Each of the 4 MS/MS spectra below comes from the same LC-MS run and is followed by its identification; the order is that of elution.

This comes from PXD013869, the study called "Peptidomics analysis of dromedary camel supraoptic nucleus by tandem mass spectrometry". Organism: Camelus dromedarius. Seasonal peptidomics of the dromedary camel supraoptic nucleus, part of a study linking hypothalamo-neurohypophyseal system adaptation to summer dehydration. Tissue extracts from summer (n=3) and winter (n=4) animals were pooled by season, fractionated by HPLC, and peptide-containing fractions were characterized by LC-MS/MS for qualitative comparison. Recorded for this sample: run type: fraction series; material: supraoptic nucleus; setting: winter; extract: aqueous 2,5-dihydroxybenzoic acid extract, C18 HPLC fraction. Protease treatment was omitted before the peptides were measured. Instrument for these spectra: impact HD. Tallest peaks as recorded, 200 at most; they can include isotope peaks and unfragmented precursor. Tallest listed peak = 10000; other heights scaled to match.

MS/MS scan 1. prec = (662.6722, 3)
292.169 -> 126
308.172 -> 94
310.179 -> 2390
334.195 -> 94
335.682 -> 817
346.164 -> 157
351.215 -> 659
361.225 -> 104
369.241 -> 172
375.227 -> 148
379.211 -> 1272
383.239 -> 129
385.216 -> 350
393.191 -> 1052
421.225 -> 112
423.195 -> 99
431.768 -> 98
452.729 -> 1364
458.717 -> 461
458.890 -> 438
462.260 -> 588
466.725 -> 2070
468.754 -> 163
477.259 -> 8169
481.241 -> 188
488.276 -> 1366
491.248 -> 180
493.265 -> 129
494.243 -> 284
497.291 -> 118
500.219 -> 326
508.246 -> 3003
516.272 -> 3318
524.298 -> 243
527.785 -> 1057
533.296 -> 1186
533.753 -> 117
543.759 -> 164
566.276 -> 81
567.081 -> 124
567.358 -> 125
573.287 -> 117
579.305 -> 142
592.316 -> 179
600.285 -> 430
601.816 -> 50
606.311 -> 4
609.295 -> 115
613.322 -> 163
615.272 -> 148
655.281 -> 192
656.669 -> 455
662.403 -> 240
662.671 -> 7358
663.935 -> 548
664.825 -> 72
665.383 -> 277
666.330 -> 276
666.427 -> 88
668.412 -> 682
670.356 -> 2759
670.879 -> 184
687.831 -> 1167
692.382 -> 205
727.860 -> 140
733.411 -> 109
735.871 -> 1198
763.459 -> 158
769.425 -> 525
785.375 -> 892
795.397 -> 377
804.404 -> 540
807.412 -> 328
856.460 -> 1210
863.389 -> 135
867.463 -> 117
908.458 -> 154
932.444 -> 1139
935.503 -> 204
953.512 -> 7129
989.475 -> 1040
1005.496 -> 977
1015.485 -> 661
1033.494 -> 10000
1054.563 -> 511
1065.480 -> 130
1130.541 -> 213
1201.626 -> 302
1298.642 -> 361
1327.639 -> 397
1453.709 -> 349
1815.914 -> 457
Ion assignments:
internal-VHA 308.172
y6++ 335.682
internal-AHH 346.164
a4+ 351.215
y3+ 375.227
b4+ 379.211
y7++ 385.216
b8++ 393.191
internal-PSVH 421.225
y4+ 462.260
b9++ 466.725
y9++ 477.259
a5+ 488.276
b10-H2O++ 508.246
b5+ 516.272
y10++ 527.785
y5+ 533.296
y11-H2O++ 592.316
b12-H2O++ 600.285
b12++ 609.295
b6+ 613.322
parent-H2O+++ 656.669
parent+++ 662.671
y6+ 670.356
y14++ 735.871
y7+ 769.425
b8+ 785.375
y15-H2O++ 795.397
y15++ 804.404
y8+ 856.460
y17++ 908.458
b9+ 932.444
y9-H2O+ 935.503
y9+ 953.512
a10+ 1005.496
b10-H2O+ 1015.485
b10+ 1033.494
y10+ 1054.563
b11+ 1130.541
y11+ 1201.626
b13-H2O+ 1298.642
b14+ 1453.709
Shortlist:
1. VAAHHPGDFTPSVHASLDK	confident
Chemical formula: C88H132N26O27
Intensity explained: 81%
Cleavages seen: 13 of 18
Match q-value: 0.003

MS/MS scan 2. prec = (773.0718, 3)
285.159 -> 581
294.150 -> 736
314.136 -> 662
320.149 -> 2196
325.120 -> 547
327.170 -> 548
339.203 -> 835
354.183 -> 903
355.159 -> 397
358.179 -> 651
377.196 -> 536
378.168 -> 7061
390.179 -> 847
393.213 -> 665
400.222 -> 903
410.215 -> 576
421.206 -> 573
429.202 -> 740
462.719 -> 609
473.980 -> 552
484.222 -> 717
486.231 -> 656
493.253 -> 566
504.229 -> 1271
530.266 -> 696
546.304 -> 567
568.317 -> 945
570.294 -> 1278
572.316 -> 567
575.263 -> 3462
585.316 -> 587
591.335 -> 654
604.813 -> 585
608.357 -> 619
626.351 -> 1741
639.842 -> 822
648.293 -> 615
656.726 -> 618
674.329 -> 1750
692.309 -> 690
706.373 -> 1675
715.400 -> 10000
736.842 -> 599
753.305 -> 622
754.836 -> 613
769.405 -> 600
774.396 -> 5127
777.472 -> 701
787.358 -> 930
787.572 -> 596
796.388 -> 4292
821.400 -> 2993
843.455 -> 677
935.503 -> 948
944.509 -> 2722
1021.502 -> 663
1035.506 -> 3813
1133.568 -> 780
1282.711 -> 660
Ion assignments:
y3+ 320.149
internal-TQP 327.170
internal-PQL 339.203
internal-PQLTQ 568.317
b5+ 591.335
internal-PGKLTE 626.351
b6+ 706.373
y7+ 715.400
y8+ 843.455
y9+ 944.509
b10+ 1035.506
y12+ 1282.711
Shortlist:
1. FLKMADSGGQPQLTQPGKLTEA	probable
Chemical formula: C101H165N27O33S
Intensity explained: 33%
Cleavages seen: 7 of 21
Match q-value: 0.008

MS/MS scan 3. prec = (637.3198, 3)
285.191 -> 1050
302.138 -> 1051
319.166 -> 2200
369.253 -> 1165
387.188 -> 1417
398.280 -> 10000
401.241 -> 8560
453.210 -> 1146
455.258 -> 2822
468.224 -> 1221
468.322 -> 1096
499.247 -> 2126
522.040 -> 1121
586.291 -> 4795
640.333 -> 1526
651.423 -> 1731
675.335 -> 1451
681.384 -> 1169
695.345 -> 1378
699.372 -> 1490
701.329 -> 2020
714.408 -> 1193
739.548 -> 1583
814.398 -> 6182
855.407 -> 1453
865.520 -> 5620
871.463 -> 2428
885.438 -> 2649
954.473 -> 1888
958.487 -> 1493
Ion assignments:
internal-ADLS 387.188
internal-DLSH 453.210
y5+ 586.291
y6+ 699.372
b6+ 701.329
y7+ 814.398
b8+ 855.407
y8+ 885.438
b9+ 954.473
Shortlist:
1. YDIAHTPGVAADLSHIET	probable
Chemical formula: C84H128N22O29
Intensity explained: 31%
Cleavages seen: 7 of 17
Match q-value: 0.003

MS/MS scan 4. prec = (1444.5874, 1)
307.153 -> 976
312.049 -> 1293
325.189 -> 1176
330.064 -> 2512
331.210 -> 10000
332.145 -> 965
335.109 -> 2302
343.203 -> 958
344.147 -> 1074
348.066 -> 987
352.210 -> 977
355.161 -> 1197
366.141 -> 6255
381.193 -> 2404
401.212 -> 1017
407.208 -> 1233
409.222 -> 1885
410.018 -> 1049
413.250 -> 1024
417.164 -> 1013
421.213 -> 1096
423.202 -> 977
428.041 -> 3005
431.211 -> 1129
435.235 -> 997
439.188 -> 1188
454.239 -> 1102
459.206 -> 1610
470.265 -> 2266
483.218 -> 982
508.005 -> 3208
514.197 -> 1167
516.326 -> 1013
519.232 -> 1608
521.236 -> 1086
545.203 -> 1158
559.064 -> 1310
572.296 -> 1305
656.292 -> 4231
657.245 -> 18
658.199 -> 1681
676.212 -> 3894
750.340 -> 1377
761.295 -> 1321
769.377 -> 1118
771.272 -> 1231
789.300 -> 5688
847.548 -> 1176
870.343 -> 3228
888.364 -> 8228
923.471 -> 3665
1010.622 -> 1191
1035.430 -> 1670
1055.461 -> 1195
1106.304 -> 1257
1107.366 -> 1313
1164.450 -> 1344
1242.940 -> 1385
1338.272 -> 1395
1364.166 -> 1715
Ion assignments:
internal-DDI 344.147
y5+ 656.292
b6-H2O+ 658.199
b6+ 676.212
a7+ 761.295
y6+ 769.377
b7-H2O+ 771.272
b7+ 789.300
b8-H2O+ 870.343
b8+ 888.364
b9+ 1035.430
b10+ 1164.450
Shortlist:
1. DTNDDDIVFEDF	probable
Chemical formula: C62H85N13O27
Intensity explained: 30%
Cleavages seen: 5 of 11
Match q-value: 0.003